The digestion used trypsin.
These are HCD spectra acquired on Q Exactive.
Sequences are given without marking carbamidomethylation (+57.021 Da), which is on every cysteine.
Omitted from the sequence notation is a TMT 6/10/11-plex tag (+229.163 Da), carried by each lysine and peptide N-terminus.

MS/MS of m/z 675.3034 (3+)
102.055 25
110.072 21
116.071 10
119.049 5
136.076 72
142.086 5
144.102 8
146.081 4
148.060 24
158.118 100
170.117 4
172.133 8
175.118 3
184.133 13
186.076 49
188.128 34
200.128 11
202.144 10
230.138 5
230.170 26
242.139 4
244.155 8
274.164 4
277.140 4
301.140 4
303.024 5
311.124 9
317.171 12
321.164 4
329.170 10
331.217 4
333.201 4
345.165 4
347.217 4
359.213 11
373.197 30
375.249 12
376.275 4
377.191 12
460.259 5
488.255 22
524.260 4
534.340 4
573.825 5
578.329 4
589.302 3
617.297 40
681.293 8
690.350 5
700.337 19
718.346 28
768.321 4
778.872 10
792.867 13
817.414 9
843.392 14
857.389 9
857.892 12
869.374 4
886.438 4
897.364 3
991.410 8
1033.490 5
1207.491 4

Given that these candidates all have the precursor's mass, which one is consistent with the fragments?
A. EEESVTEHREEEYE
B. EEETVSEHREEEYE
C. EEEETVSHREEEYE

B, that is, EEETVSEHREEEYE. The number of matched b and y ions is 9 for A, 12 for B and 9 for C.

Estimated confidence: 99%
Ion assignments: y1 +E at 148.060, y2 +Y at 311.124, y7 at 991.410, y9 +SE at 1207.491, b1 +E at 359.213, b2 +E at 488.255, b3 +E at 617.297, b4 +T at 718.346, b5 +V at 817.414, b7 +SE at 1033.490, b11^2+ at 792.867, b12^2+ +E at 857.389, b4-18 at 700.337, b6-18 at 886.438, a1 at 331.217, a2 at 460.259, a3 at 589.302, a4 at 690.350, imm E at 102.055, imm H at 110.072, imm Y at 136.076, cleaved tag at 230.170, b12^2+ 13C at 857.892